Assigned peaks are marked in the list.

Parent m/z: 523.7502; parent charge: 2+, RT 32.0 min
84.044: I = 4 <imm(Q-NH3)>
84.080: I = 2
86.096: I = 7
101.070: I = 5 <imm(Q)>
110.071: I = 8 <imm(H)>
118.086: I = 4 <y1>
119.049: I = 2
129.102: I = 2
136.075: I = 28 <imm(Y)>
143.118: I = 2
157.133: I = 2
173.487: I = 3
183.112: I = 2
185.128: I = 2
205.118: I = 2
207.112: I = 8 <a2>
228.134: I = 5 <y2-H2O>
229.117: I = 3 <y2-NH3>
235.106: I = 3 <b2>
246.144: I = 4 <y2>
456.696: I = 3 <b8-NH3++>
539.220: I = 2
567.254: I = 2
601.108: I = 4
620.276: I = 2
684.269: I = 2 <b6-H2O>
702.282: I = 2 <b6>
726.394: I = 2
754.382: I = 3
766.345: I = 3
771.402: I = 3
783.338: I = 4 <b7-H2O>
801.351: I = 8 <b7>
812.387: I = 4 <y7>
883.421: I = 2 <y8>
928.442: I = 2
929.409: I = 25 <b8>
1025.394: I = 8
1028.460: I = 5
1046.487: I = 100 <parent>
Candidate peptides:
* YADQHSVQV - 0.99
PTMs: none; Elemental formula: C45H67N13O16; Theoretical neutral mass: 1045.4829 Da; Intensity explained: 78%; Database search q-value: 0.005; Protein match: AP-5 complex subunit mu-1 (AP5M1, Q9H0R1); Protein positions: 445-453; Species: Homo sapiens; Neutral mass: 1045.486 Da; Order not shown by the fragments: D3-S6

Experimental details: Derived from Homo sapiens. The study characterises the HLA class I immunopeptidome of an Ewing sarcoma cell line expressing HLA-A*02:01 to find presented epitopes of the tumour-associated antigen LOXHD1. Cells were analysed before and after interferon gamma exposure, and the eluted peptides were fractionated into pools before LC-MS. Sample conditions: run type: fraction series; strain: SK-N-MC expressing HLA-A*02:01; material: cells; health: Ewing sarcoma; treatment: untreated; extract: HLA class I peptides (bb7.2 immunoprecipitation); fraction: 1. Protease: none. Analysis was carried out on Orbitrap Fusion.